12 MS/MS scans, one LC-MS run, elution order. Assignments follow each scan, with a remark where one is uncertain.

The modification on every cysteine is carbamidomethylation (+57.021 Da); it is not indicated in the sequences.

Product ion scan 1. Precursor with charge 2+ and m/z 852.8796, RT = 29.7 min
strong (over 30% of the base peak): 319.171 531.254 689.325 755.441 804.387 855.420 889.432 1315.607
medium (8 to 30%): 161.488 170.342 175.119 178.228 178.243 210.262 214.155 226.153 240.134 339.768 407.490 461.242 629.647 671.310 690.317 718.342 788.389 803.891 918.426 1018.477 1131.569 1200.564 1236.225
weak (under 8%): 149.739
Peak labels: 175.119 = y1; 319.171 = y3; 531.254 = y5; 689.325 = y7; 788.389 = y8; 889.432 = y9; 1018.477 = y10; 1131.569 = y11; 671.310 = y7-H2O; 1200.564 = y12-H3PO4
Top candidate: YKNS[Phospho]LETVGTPDSGR selected as M+1, strong
Explained intensity: 34%; Taxon: Mus musculus

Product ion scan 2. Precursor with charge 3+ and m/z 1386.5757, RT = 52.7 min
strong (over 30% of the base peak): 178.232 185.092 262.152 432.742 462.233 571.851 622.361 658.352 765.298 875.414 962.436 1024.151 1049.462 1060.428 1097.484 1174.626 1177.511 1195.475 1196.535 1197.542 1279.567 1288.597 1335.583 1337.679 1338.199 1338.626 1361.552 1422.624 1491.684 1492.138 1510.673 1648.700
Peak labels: 262.152 = y2; 462.233 = y4; 658.352 = y6; 875.414 = y8; 962.436 = y9; 1049.462 = y10; 1177.511 = y11; 1335.583 = y13; 1422.624 = y14; 765.298 = b7; 1648.700 = b16; 1060.428 = b10-H2O; 185.092 = PS internal
Top candidate: TSSSSEWPSEPSKGNSLDSDECS[Phospho]LSSGTQSSGCPVAESR selected as M+1, very weak; or TSSSSEWPSEPSKGNSLDS[Phospho]DECSLSSGTQSSGCPVAESR selected as M+1, very weak; or TSSSSEWPSEPSKGNSLDSDECSLS[Phospho]SGTQSSGCPVAESR selected as M+1, very weak; or TSSSSEWPS[Phospho]EPSKGNSLDSDECSLSSGTQSSGCPVAESR selected as M+1, very weak
The fragments leave the site open.

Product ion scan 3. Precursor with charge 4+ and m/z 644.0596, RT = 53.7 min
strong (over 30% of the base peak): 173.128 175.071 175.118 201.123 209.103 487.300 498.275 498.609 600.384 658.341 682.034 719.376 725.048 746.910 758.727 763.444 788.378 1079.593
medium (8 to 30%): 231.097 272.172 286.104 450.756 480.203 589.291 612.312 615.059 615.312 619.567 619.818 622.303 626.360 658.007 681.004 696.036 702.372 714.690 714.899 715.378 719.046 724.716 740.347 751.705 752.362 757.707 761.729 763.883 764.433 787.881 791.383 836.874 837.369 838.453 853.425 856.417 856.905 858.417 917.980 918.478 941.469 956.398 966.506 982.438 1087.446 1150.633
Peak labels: 175.118 = y1; 487.300 = y4; 600.384 = y5; 763.444 = y6; 450.756 = y7²⁺; 746.910 = y12²⁺; 498.275 = y12³⁺; 175.071 = b2; 836.874 = b14²⁺; 917.980 = y15-H3PO4²⁺; 286.104 = b3-NH3; 982.438 = b9-H3PO4; 787.881 = b14-H3PO4²⁺; 856.417 = b15-H3PO4²⁺; 498.609 = y12³⁺ isotope; 788.378 = b14-H3PO4²⁺ isotope; 837.369 = b14²⁺ isotope; 918.478 = y15-H3PO4²⁺ isotope
Top candidate: SSQSLHCLS[Phospho]PRQPNHYLQALR selected as M+1, strong
Explained intensity: 37%; Taxon: Mus musculus

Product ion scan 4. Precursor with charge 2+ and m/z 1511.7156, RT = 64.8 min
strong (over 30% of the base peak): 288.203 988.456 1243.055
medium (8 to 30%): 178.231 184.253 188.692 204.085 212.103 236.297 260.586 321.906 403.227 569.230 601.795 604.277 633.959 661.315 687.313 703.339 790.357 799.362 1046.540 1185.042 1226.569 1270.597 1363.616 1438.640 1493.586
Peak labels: 288.203 = y2; 403.227 = y3; 661.315 = y5; 790.357 = y6; 988.456 = y8
Top candidate: LLTPNPGYGTQVGTSPAPTT[Phospho]PTEEEDLR selected as M+1, very weak; or LLTPNPGYGTQVGTS[Phospho]PAPTTPTEEEDLR selected as M+1, very weak; or LLT[Phospho]PNPGYGTQVGTSPAPTTPTEEEDLR selected as M+1, very weak; or LLTPNPGYGTQVGTSPAPT[Phospho]TPTEEEDLR selected as M+1, very weak
The fragments leave the site open.

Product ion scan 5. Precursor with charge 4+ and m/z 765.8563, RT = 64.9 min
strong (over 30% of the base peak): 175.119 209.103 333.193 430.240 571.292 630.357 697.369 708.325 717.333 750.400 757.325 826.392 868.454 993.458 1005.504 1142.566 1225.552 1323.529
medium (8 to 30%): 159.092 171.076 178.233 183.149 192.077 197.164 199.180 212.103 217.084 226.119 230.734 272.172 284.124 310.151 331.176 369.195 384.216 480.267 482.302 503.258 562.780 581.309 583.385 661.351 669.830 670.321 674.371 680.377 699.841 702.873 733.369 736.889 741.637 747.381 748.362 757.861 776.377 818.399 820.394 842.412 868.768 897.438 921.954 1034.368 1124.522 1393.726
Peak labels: 175.119 = y1; 272.172 = y2; 482.302 = y4; 868.454 = y7; 1005.504 = y8; 503.258 = y8²⁺; 1393.726 = y12; 697.369 = y12²⁺; 670.321 = y18³⁺; 369.195 = b6-H3PO4²⁺
Top candidate: VRHFS[Phospho]QSEDTGNEVFGALHEEQPLPR selected as M+1, moderate; or VRHFSQS[Phospho]EDTGNEVFGALHEEQPLPR selected as M+1, very weak; or VRHFSQSEDT[Phospho]GNEVFGALHEEQPLPR selected as M+1, very weak
The fragments leave the site open.
Taxon: Mus musculus

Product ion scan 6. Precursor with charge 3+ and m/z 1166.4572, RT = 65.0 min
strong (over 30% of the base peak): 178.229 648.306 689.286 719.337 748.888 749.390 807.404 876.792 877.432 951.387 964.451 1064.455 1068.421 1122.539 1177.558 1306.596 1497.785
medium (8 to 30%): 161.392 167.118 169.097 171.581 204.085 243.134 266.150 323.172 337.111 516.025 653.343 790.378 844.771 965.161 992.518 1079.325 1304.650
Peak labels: 648.306 = y7; 719.337 = y8; 790.378 = y9; 964.451 = y11; 689.286 = b7; 951.387 = b9; 1064.455 = b10; 1177.558 = b11; 1306.596 = b12; 1068.421 = b19²⁺
Top candidate: RGSDASDFDLLETQSACS[Phospho]DTS[Phospho]ESSAAGGQGSSR selected as M+1, very weak; or RGSDASDFDLLETQS[Phospho]ACSDTS[Phospho]ESSAAGGQGSSR selected as M+1, very weak; or RGSDASDFDLLETQS[Phospho]ACS[Phospho]DTSESSAAGGQGSSR selected as M+1, very weak; or RGSDASDFDLLETQSACSDT[Phospho]S[Phospho]ESSAAGGQGSSR selected as M+1, very weak
The fragments leave the site open.

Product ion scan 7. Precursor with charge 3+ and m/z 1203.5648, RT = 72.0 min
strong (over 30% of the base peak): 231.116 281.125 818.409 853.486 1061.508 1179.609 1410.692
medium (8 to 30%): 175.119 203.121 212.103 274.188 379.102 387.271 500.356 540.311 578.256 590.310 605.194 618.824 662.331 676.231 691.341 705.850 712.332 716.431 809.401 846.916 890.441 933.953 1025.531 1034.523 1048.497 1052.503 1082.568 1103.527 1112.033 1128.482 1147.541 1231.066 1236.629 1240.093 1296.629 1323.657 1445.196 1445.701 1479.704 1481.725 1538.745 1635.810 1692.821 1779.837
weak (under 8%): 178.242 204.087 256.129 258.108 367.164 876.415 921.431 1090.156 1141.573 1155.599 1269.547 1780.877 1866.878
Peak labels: 175.119 = y1; 590.310 = y5; 1635.810 = y15; 818.409 = y15²⁺; 1692.821 = y16; 846.916 = y16²⁺; 1141.573 = y23²⁺; 712.332 = b12²⁺; 1481.725 = y14-NH3; 809.401 = y15-H2O²⁺
Top candidate: GDVFHVVDTLY[Phospho]PGSGPGHGHSSHGGLWLAARMGR selected as M+1, very weak; or GDVFHVVDT[Phospho]LYPGSGPGHGHSSHGGLWLAARMGR selected as M+1, very weak; or GDVFHVVDTLYPGS[Phospho]GPGHGHSSHGGLWLAARMGR selected as M+1, very weak
The fragments leave the site open.

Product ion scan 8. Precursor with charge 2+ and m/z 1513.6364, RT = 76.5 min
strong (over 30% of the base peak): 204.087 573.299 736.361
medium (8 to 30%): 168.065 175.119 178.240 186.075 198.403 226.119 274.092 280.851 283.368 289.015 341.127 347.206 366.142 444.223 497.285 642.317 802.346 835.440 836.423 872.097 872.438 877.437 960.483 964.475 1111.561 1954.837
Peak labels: 175.119 = y1; 347.206 = y3; 573.299 = y5; 736.361 = y6; 835.440 = y7; 964.475 = y8; 1111.561 = y9
Top candidate: TACPTITNDPDCQS[Phospho]LCFEVYPETAR selected as M+1, weak; or TACPT[Phospho]ITNDPDCQSLCFEVYPETAR selected as M+1, very weak; or T[Phospho]ACPTITNDPDCQSLCFEVYPETAR selected as M+1, very weak; or TACPTIT[Phospho]NDPDCQSLCFEVYPETAR selected as M+1, very weak
The fragments leave the site open.

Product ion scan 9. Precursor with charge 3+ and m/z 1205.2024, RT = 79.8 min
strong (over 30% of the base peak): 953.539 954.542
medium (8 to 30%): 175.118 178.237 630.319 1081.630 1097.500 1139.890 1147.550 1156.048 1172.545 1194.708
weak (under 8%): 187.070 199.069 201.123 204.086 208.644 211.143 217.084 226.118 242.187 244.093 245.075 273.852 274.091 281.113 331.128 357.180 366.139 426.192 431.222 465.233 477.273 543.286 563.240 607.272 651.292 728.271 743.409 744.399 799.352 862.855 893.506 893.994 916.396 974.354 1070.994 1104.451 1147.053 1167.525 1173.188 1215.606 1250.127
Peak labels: 175.118 = y1; 543.286 = y5; 630.319 = y6; 743.409 = y7; 953.539 = y9; 477.273 = y9²⁺; 1081.630 = y10; 1194.708 = y11; 1147.550 = y21²⁺; 201.123 = b2; 607.272 = b5; 426.192 = b4-H2O; 954.542 = y9 isotope
Top candidate: ISENYSDKS[Phospho]DVENADESSS[Phospho]SILKPLISPAAER selected as M+2, very weak; or ISENYSDKS[Phospho]DVENADES[Phospho]SSSILKPLISPAAER selected as M+2, very weak; or ISENYSDKS[Phospho]DVENADESS[Phospho]SSILKPLISPAAER selected as M+2, very weak; or ISENYS[Phospho]DKSDVENADESSS[Phospho]SILKPLISPAAER selected as M+2, very weak
The fragments leave the site open.

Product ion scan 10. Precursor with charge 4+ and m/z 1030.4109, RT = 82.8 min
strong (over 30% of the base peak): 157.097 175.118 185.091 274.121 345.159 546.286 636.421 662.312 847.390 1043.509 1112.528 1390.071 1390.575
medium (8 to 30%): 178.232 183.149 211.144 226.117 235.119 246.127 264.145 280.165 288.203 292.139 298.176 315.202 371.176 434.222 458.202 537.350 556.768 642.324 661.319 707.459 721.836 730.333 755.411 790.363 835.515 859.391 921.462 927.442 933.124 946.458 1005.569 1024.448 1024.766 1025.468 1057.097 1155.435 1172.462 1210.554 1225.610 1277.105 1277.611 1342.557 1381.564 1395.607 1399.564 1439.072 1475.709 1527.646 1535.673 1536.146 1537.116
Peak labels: 175.118 = y1; 288.203 = y2; 546.286 = y4; 661.319 = y5; 185.091 = b2; 298.176 = b3; 458.202 = b4; 642.324 = b6; 755.411 = b7; 730.333 = y6-H3PO4; 1155.435 = y9-H3PO4; 280.165 = b3-H2O; 157.097 = a2; 226.117 = PGA internal; 292.139 = PGH internal; 345.159 = CLA internal; 371.176 = PLC internal
Top candidate: SPLCLALPGHPGALEGRPEEDEDT[Phospho]EDS[Phospho]EES[Phospho]DEELR, moderate

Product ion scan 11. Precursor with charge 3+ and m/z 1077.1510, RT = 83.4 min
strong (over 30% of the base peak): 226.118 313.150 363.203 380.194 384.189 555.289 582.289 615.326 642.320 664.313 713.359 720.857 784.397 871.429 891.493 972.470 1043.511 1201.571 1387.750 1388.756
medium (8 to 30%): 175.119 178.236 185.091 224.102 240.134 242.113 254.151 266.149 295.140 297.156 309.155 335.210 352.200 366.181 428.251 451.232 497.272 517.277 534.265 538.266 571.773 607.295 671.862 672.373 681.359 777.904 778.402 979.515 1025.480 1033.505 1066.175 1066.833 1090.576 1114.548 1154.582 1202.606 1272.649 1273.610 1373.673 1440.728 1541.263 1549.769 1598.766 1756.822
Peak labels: 582.289 = y5; 681.359 = y6; 891.493 = y8; 1090.576 = y10; 1387.750 = y13; 1201.571 = y23²⁺; 1388.756 = y13 isotope
Top candidate: T[Phospho]PSSMENDSSNLDPSQAPSLAQPLVFSNSK selected as M+1, very weak; or T[Phospho]PSSMEN[Deamidated]DSSNLDPSQAPSLAQPLVFSNSK, very weak; or T[Phospho]PSSMENDSSN[Deamidated]LDPSQAPSLAQPLVFSNSK, very weak; or TPSS[Phospho]MENDSSNLDPSQAPSLAQPLVFSNSK selected as M+1, very weak

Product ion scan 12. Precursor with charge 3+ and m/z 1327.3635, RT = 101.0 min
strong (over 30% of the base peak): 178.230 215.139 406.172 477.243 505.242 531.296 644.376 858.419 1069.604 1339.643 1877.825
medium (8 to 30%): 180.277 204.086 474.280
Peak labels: 474.280 = y4; 531.296 = y5; 644.376 = y6; 1069.604 = y10; 406.172 = b4; 505.242 = b5; 477.243 = a5; 215.139 = TL internal
Top candidate: NSFGVIPSTPLAIHT[Phospho]PLMPNQSIDVSLPLNTLGPVMK selected as M+1, very weak; or NSFGVIPST[Phospho]PLAIHTPLMPNQSIDVSLPLNTLGPVMK selected as M+1, very weak; or NSFGVIPSTPLAIHTPLMPNQSIDVS[Phospho]LPLNTLGPVMK selected as M+1, very weak; or NSFGVIPS[Phospho]TPLAIHTPLMPNQSIDVSLPLNTLGPVMK selected as M+1, very weak
The fragments leave the site open.

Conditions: The sample analysed here came from Mus musculus. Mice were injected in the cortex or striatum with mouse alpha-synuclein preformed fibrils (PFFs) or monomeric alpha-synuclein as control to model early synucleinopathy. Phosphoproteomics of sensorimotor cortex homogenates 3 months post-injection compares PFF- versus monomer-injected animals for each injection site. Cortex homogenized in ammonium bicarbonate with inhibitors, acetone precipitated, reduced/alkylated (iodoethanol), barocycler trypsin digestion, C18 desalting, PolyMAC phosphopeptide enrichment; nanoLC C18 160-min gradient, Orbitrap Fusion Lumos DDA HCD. Digestion protease: trypsin. MS instrument: Orbitrap Fusion Lumos | fragmentation: HCD.